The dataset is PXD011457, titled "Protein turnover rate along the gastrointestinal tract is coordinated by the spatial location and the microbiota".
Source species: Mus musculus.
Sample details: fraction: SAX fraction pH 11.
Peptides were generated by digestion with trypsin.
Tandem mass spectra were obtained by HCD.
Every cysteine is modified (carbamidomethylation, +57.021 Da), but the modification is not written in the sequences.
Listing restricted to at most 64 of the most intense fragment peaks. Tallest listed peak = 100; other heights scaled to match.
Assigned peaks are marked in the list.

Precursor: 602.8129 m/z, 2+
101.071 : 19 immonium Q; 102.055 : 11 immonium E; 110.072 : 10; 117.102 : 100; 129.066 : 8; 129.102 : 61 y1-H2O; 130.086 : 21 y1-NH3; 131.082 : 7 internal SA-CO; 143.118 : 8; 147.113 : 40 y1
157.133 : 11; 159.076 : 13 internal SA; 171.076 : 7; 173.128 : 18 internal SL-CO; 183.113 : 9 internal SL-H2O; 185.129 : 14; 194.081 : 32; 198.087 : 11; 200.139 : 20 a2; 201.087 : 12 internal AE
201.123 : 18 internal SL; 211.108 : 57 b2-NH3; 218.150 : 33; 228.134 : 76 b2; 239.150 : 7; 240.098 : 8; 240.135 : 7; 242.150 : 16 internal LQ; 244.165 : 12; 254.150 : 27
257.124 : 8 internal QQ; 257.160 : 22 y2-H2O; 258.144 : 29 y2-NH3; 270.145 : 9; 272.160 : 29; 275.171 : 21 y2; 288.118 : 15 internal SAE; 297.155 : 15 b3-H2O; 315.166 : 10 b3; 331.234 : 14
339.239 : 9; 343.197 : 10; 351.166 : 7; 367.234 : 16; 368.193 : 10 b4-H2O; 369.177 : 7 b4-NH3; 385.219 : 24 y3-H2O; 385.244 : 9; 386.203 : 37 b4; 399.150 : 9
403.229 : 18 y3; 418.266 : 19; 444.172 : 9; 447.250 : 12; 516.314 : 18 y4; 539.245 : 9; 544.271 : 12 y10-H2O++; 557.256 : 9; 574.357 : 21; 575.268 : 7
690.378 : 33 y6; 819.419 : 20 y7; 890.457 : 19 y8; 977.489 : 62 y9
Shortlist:
- VQSAESSLQQK (high)
Chemical formula: C49H85N15O20
Error: +1.4 ppm
Bonds covered: 8 of 10
From protein: RUN and FYVE domain-containing protein 1 (Rufy1, Q8BIJ7)
Protein positions: 474-484
Protein's organism: Mus musculus
Stretches of unproven order: V1-Q2